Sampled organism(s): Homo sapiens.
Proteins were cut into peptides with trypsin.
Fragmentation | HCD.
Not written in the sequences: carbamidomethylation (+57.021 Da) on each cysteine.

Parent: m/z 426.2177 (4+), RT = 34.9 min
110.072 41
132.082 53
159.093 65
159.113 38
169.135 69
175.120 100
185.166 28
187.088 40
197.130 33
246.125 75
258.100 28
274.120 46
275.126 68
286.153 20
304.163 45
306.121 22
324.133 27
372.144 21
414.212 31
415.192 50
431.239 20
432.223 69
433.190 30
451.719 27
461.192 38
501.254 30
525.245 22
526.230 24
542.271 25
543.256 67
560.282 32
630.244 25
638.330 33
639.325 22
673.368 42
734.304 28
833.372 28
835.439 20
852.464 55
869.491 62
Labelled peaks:
y1 +R 175.12
y2 +Q[+0.9840] 304.16
y3 +Q 432.22
y4 +Q 560.28
y5 +L 673.37
y7 +PV 869.49
b7 833.37
y2-H2O 286.15
y3-H2O 414.21
y3-NH3 415.19
y4-H2O 542.27
y4-NH3 543.26
y7-NH3 852.46
a2 159.11
int(PV-CO) 169.14
int(PV) 197.13
int(SW-CO) 246.13
int(SW) 274.12
int(HH) 275.13
int(ADH) 324.13
int(ADHH) 461.19
Imm-H 110.07
Imm-W 159.09
Possible sequences:
1) VSWADHHPVLQQQ[+0.9840]R	70%
2) VSWADHHPVLQQ[+0.9840]QR	15%
3) VSWADHHPVLQ[+0.9840]QQR	5%
The site of the modification is ambiguous.
Species: Homo sapiens; Precursor neutral mass: 1700.842 Da